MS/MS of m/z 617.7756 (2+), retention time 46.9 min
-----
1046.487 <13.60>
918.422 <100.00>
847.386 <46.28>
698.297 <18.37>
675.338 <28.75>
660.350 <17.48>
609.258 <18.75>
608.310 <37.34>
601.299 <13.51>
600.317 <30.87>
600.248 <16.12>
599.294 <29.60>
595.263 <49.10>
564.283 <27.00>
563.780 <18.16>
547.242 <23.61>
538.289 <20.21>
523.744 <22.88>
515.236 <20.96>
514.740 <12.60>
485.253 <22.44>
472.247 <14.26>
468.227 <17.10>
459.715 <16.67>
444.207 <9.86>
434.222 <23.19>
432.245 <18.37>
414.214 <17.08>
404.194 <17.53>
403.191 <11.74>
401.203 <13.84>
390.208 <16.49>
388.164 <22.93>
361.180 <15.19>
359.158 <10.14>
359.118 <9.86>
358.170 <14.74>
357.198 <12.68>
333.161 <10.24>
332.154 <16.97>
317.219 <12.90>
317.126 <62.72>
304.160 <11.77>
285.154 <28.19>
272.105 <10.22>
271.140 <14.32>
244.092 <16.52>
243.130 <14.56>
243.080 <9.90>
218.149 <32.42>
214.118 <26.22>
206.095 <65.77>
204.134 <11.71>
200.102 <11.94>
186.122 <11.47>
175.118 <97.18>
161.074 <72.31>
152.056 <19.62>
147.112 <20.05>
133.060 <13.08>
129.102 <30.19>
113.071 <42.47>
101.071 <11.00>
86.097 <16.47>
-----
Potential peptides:
* [+57.0215]-MQAGDKGEADR, moderate
* M[+57.0215]QAGDKGEADR, very weak
Positional isomers that this scan does not fully resolve.
Precursor neutral mass: 1233.537 Da
Fragment assignments (best match):
101.071,Q immonium
161.074,a1
175.118,y1
244.092,internal AGD
317.126,b2
358.170,internal GDKG
361.180,y3
388.164,b3
459.715,y9^2+
514.740,y10-H2O^2+
515.236,y10-NH3^2+
523.744,y10^2+
547.242,y5
609.258,p-NH3^2+
675.338,y6
847.386,y8
918.422,y9
1046.487,y10

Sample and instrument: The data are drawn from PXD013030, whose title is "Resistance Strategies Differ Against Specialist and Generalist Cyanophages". The sample: organism: Synechococcus; treatment: cyanophage infection. The proteins underwent trypsin digestion. MS/MS on Q Exactive, fragmentation by HCD.